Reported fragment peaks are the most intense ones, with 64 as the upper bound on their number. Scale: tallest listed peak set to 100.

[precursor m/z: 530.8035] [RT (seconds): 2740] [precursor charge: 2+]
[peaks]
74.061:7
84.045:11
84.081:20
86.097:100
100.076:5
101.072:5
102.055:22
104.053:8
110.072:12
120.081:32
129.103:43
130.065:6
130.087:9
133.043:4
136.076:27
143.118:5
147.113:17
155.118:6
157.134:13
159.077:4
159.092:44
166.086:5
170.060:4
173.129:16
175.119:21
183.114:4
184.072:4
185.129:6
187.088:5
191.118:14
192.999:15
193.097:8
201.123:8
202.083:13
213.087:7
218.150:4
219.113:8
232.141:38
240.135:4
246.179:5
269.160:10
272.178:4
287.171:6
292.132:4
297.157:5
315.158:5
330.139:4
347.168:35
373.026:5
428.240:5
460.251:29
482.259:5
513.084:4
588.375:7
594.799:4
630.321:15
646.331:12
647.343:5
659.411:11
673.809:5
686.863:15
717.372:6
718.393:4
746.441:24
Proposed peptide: GGSLSAASALVK
Confidence: confident
Modified residues: none | Calculated monoisotopic mass: 1059.5924 Da | Intensity explained: 32% | Bonds covered: 6 of 11 | Protein's organism: Ectocarpus siliculosus | Observed mass: 1059.592 Da | Order not fixed by the main ion series: G1-S3, A7-L10
Ion assignments:
m/z 147.113: y1+ +K
m/z 246.179: y2+ +V
m/z 588.375: y6+
m/z 659.411: y7+ +A
m/z 746.441: y8+ +S
m/z 202.083: b3+ +GGS
m/z 129.103: y1-H2O+
m/z 130.087: y1-NH3+
m/z 184.072: b3-H2O+
m/z 297.157: b4-H2O+
m/z 84.081: immonium K-NH3
m/z 86.097: immonium L/I

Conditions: The sample originates from Ectocarpus siliculosus. Experimental condition: strain: Ec32; material: histones from isolated nuclei; extract: acid-extracted histones, SDS-PAGE gel band, protease digest. Proteins were proteolysed with trypsin. Instrument: Q Exactive HF-X (fragmentation by HCD).